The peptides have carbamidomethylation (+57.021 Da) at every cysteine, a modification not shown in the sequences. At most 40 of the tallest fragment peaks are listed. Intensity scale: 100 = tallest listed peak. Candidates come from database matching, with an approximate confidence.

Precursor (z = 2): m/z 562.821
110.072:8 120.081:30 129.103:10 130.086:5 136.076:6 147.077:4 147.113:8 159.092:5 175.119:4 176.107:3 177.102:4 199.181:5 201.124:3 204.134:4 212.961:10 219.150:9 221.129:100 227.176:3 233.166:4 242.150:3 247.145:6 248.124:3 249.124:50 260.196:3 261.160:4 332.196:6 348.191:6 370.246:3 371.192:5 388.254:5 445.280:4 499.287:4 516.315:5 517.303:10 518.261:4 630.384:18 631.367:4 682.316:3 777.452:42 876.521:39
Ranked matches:
1. TFVFLEQLK (firm)
Modifications: none; Calculated mass: 1123.6277 Da; Share of listed intensity explained: 81%; Cleavages seen: 7 of 8; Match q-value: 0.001; Source protein: Mitochondrial dicarboxylate carrier (slc25a10b, Q7ZWA7); Protein positions: 269-277; Peptide ends: one end was not made by the enzyme
Identified fragments:
221.129 → a2
249.124 → b2
777.452 → y6
876.521 → y7
120.081 → immonium F
630.384 → y5
517.303 → y4
129.103 → y1-H2O
219.150 → internal FV-CO
147.113 → y1
247.145 → internal FV
348.191 → b3
371.192 → internal LEQ
388.254 → y3
130.086 → y1-NH3
499.287 → y4-H2O
233.166 → internal FL-CO
261.160 → internal FL
518.261 → internal FLEQ
242.150 → internal QL
260.196 → y2
370.246 → y3-H2O

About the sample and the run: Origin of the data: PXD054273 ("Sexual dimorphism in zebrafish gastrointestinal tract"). The sample was obtained from Danio rerio. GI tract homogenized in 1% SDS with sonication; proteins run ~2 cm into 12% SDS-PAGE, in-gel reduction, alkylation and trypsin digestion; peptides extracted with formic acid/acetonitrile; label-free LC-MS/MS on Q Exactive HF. Sample conditions: material: gastrointestinal tract. The sample was digested using trypsin. Fragment spectra were generated by HCD and measured on Q Exactive HF.